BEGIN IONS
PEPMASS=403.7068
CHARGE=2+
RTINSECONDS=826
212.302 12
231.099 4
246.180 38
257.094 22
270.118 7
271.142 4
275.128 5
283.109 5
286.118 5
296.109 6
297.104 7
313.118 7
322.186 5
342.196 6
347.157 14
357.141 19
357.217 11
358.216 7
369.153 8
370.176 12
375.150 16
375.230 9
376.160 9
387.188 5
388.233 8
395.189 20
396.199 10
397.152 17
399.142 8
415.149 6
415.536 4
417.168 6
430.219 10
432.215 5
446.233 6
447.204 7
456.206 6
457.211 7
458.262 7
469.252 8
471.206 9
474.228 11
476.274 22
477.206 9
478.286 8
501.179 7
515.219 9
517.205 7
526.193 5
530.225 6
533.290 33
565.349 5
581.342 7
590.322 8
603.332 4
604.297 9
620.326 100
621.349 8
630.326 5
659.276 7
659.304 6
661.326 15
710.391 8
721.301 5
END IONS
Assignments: y2 +VK at 246.180, y3 +E at 375.230, y4 +T at 476.274, y5 +G at 533.290, y6 +S at 620.326, y3-H2O at 357.217, y4-H2O at 458.262, parent-NH3++ at 395.189, int(SGTE) at 375.150, int(GTEV) at 387.188
Matches:
1. WSGTEVK	99%
Modifications: none
Elemental formula: C36H55N9O12
Monoisotopic mass: 805.3970 Da
Explained intensity: 38%
From protein: Co-chaperonin GroES (groES, P0CB34)
Position in protein: 73-79
Organism: Brucella abortus
Order taken from the database: V6-K7

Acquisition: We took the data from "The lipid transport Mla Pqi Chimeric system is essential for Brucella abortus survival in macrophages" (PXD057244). The analysed material came from Brucella abortus. Cells lysed with DDM buffer and sonicated; avidin blocking; MpcA-StrepTag affinity purification on MagStrep XT beads; FASP tryptic digestion; LC-MS/MS on a timsTOF Pro. Sample conditions: material: cell lysate; extract: Strep-tag affinity pull-down of MpcA (MagStrep XT beads). Proteins were subjected to digestion with trypsin. The spectra were recorded on timsTOF Pro.